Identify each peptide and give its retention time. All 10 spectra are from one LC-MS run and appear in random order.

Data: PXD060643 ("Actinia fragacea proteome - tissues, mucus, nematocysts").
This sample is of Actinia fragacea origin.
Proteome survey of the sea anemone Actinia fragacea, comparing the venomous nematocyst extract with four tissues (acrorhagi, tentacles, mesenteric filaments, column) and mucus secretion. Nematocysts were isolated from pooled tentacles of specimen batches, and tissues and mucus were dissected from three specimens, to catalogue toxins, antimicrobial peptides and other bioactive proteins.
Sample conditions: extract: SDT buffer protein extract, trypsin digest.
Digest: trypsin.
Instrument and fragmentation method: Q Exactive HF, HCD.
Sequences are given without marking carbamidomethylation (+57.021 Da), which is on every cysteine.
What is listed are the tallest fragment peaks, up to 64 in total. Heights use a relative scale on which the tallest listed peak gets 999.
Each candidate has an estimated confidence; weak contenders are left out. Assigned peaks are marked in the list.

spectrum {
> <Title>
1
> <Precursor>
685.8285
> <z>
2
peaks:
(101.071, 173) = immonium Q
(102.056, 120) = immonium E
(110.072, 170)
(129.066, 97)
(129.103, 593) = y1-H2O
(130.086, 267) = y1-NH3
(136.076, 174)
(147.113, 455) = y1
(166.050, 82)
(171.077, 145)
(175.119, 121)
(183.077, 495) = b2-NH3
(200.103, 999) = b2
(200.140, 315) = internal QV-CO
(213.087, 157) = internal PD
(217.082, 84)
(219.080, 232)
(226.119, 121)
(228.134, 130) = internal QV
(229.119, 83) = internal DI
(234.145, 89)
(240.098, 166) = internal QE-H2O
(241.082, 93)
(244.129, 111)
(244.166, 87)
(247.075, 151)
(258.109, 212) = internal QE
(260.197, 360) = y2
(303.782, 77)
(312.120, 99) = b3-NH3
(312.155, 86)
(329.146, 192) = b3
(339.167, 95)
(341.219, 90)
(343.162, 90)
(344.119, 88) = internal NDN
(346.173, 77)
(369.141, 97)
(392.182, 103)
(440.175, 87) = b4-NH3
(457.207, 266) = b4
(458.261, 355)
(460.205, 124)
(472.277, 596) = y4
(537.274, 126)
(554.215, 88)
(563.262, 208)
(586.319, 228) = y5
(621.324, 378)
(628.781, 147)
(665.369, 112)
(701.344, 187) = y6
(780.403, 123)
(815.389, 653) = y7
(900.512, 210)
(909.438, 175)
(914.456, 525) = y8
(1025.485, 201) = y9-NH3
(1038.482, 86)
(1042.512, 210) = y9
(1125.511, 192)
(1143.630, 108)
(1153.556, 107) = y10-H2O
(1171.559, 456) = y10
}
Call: AQEQVNDNPDIK
Confidence in the match: almost certain
Close rivals: n/a
Eluted at 17.2 min

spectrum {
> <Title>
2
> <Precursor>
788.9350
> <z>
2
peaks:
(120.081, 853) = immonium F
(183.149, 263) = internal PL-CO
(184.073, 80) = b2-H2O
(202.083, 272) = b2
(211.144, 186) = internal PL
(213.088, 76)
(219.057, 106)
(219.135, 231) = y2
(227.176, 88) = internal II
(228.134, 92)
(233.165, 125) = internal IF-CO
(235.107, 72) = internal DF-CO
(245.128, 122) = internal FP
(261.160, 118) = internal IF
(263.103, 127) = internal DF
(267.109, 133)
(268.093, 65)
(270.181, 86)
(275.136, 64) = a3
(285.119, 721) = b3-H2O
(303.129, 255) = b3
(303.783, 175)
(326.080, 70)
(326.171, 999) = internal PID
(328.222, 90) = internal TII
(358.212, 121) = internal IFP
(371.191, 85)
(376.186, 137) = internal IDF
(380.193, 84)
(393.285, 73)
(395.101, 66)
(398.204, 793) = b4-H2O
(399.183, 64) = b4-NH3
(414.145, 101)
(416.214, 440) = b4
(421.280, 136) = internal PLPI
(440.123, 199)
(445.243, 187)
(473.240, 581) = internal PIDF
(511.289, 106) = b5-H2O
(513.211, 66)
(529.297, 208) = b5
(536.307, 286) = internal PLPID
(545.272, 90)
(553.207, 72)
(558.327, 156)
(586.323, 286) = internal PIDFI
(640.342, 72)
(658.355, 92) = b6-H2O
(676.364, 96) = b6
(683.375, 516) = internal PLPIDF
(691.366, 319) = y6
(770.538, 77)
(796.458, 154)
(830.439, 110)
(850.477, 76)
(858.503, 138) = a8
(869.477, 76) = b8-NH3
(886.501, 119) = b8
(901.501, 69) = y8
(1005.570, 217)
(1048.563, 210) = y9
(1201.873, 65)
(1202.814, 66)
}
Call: NSTIIFPLPIDFIS
Confidence in the match: almost certain
Close rivals: n/a
Eluted at 79.1 min

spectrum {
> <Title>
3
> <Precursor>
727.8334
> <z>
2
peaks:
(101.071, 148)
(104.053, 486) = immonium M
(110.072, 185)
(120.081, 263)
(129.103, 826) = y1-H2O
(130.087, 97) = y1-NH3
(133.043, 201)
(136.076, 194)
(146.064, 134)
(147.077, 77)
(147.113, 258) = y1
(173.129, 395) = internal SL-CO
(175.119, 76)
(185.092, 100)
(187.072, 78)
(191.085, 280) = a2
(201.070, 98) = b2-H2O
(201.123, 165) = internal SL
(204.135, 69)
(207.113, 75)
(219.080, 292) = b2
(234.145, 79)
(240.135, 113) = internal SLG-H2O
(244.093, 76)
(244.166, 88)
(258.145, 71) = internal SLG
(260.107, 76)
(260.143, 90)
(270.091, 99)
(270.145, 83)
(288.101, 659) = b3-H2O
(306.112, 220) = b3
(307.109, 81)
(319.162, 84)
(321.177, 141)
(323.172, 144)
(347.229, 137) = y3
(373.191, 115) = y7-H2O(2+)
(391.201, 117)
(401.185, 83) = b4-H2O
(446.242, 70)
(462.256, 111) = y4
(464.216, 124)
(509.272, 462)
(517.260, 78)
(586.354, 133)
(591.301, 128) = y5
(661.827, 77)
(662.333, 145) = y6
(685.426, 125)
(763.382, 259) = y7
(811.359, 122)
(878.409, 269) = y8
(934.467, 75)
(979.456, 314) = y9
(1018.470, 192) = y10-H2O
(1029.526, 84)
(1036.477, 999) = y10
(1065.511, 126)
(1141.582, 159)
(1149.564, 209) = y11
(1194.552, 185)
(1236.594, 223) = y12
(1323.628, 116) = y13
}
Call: MSSLGTDTAEDSIK
Confidence in the match: highly likely
Close rivals: n/a
Eluted at 32.6 min

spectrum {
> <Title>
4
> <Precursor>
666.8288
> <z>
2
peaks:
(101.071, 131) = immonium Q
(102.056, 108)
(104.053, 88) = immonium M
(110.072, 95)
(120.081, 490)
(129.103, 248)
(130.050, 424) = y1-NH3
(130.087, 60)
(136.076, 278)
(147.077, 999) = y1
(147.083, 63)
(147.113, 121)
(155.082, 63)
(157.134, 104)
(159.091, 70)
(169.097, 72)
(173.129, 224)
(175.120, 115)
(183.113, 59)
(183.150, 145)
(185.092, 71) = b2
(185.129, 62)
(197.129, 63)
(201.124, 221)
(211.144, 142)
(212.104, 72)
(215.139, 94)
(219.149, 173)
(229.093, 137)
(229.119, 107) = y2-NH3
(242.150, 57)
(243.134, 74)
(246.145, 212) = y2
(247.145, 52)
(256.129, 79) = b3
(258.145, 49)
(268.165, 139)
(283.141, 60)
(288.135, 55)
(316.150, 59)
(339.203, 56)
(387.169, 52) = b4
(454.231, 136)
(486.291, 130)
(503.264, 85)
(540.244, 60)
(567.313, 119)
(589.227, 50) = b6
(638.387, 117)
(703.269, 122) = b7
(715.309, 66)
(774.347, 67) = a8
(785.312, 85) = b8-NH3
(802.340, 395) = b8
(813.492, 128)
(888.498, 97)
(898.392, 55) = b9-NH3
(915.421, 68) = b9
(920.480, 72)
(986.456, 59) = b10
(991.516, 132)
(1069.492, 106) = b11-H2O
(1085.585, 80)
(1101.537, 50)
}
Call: SPAMSDNVLATVQ
Confidence in the match: almost certain
Close rivals: n/a
Eluted at 54.6 min

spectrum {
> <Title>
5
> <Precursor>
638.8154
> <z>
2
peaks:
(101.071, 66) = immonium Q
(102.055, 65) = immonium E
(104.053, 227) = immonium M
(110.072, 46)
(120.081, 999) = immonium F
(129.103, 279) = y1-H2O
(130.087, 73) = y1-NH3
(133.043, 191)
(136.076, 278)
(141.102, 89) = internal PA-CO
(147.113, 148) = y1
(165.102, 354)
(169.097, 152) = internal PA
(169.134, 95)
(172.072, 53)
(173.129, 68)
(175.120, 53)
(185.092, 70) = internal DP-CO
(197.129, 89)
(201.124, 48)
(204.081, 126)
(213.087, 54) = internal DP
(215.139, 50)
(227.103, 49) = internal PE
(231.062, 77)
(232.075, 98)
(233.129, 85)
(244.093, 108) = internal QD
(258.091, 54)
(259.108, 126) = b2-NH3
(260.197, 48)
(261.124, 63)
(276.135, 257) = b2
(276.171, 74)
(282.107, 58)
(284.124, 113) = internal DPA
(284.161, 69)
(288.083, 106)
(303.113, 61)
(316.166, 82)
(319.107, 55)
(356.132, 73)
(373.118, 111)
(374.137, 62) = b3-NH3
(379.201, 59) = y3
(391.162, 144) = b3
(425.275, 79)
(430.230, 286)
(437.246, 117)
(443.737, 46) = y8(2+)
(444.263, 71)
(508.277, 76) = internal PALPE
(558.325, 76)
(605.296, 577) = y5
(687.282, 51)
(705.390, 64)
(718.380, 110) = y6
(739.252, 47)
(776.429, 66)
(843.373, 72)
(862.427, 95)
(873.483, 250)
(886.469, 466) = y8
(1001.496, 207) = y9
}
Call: FQDPALPEMTK
Confidence in the match: almost certain
Close rivals: n/a
Eluted at 44.8 min

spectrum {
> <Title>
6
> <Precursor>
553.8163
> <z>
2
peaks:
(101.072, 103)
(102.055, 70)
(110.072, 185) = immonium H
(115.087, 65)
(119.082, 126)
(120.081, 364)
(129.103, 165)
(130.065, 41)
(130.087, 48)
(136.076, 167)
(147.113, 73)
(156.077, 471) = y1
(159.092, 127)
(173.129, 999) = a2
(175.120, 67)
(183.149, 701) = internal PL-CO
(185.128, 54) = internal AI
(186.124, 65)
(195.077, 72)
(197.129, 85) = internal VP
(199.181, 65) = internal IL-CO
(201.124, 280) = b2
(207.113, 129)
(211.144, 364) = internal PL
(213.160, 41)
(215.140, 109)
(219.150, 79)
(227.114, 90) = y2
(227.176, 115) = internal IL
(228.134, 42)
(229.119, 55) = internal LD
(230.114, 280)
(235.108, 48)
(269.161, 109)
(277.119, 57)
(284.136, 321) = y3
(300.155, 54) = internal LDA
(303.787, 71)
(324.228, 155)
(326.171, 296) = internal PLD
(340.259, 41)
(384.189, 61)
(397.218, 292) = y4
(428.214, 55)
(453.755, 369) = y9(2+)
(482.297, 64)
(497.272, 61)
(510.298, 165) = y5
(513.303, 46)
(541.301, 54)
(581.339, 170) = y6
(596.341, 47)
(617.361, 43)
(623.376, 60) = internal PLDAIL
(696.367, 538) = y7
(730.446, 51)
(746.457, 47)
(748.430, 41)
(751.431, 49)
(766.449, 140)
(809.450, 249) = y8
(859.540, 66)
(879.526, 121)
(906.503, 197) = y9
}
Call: TVPLDAILGAH
Confidence in the match: almost certain
Close rivals: n/a
Eluted at 63.0 min

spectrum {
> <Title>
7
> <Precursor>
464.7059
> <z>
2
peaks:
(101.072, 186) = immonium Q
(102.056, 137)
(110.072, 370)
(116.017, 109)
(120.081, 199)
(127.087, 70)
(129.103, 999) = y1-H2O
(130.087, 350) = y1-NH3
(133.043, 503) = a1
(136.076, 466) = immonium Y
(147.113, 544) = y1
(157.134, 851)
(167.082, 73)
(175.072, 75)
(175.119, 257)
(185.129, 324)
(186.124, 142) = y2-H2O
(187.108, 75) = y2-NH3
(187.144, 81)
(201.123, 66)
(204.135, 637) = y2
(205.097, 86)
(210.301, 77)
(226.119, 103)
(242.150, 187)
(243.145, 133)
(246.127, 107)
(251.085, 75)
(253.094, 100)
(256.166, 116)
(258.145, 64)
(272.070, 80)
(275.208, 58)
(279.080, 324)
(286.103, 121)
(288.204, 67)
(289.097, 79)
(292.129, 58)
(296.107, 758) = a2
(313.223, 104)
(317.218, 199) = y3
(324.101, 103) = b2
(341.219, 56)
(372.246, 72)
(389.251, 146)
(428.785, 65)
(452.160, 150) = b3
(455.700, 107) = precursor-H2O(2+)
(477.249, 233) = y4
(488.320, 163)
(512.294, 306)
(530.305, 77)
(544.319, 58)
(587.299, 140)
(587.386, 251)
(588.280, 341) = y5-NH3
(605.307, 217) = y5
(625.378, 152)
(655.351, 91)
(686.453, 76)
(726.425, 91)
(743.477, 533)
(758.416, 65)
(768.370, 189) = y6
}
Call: CYQCIGK
Confidence in the match: almost certain
Close rivals: n/a
Eluted at 13.6 min

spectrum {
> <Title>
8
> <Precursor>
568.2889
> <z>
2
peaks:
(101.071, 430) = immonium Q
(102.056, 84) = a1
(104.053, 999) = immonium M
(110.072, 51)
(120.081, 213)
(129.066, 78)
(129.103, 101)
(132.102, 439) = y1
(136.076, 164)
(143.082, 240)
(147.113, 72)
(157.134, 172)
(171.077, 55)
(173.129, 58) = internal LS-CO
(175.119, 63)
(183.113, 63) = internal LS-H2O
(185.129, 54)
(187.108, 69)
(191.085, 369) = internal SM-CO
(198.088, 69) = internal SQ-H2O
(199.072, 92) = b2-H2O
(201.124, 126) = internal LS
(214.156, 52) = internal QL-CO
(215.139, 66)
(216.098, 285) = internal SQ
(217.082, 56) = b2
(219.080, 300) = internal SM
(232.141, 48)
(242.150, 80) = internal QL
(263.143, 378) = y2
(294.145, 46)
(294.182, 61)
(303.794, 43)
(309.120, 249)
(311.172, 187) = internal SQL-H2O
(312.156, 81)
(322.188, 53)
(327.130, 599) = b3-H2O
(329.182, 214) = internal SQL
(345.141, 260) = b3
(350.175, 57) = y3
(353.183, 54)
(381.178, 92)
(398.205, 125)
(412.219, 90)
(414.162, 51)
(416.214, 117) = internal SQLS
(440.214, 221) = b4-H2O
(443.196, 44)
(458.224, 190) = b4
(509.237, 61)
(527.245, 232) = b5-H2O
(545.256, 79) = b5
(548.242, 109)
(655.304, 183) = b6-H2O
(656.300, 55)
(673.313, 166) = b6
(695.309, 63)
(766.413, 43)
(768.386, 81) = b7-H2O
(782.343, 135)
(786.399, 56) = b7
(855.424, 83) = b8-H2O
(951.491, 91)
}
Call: ESQLSQISML
Confidence in the match: almost certain
Close rivals: n/a
Eluted at 64.6 min

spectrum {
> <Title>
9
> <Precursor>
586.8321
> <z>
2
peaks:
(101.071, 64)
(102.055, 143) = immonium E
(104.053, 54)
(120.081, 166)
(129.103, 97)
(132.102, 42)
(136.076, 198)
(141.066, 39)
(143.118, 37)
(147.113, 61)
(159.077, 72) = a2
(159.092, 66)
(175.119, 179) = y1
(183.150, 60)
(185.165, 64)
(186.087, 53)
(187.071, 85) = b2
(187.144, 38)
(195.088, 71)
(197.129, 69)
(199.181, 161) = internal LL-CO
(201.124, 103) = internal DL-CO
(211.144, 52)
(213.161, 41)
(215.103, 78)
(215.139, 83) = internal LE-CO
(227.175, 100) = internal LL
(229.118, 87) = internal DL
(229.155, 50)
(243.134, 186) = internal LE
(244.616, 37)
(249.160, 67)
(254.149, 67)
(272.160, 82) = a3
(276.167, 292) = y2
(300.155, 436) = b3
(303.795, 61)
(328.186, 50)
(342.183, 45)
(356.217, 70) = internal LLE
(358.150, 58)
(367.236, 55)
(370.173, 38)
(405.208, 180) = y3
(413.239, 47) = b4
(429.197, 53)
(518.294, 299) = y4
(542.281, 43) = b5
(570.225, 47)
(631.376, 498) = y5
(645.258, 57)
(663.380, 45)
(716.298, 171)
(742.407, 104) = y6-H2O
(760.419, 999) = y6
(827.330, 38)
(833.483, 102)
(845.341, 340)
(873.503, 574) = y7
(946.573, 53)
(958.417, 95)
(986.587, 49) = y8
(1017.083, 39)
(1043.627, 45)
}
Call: ADLLELIETR
Confidence in the match: almost certain
Close rivals: n/a
Eluted at 71.9 min

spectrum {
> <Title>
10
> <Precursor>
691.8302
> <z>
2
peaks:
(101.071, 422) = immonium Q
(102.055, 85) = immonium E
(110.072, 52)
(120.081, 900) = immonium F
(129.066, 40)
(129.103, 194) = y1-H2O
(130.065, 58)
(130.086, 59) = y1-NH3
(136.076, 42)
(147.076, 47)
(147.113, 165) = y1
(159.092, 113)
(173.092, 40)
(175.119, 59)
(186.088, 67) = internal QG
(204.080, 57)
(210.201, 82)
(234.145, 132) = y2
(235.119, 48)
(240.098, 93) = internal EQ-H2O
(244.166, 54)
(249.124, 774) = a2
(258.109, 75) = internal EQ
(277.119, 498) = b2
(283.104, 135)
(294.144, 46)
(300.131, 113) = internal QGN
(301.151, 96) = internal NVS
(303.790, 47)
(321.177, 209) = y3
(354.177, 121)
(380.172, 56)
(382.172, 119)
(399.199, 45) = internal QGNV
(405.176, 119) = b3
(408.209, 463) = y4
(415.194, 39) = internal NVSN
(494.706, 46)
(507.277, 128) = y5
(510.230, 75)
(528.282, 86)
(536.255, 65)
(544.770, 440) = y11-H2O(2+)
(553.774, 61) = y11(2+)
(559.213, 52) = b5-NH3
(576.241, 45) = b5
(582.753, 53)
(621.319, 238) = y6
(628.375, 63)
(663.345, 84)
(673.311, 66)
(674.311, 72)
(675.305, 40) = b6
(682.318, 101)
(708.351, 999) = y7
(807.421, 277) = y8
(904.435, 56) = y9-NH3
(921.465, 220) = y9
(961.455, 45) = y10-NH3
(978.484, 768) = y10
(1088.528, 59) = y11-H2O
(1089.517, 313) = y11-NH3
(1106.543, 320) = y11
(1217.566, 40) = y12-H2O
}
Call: FEQGNVSNVSSSK
Confidence in the match: almost certain
Close rivals: n/a
Eluted at 17.4 min